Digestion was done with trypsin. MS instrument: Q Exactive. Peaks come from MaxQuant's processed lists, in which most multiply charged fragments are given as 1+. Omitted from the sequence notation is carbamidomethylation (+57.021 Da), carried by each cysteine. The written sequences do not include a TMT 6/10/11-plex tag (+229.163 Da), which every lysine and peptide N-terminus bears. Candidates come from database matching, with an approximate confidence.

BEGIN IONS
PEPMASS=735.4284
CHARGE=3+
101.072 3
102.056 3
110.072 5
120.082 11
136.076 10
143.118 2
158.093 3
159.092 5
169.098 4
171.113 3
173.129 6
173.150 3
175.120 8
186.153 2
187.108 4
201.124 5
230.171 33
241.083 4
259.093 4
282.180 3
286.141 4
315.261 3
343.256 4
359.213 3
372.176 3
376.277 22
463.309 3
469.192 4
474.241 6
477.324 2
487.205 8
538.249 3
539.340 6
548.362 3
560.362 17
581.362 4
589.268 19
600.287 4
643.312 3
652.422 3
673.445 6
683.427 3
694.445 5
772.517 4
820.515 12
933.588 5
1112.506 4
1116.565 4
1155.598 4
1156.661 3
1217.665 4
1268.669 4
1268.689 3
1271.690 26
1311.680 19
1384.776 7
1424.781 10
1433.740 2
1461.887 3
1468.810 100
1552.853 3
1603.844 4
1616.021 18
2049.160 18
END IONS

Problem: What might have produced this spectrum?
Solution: EDDPLKDLPALYK
Match confidence: confident, 99%
Also possible: none close

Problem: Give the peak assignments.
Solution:
102.056,imm E
136.076,imm Y
230.171,intact tag
282.180,internal LPA
359.213,b1
376.277,y1
474.241,b2
539.340,y2
589.268,b3
652.422,y3
683.427,internal DPLK
694.445,y8-H2O(2+)
820.515,y5
1156.661,b6
1271.690,b7
1384.776,b8
1552.853,b10
1616.021,y10

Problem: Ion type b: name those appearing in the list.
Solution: b1, b2, b3, b6, b7, b8 and b10.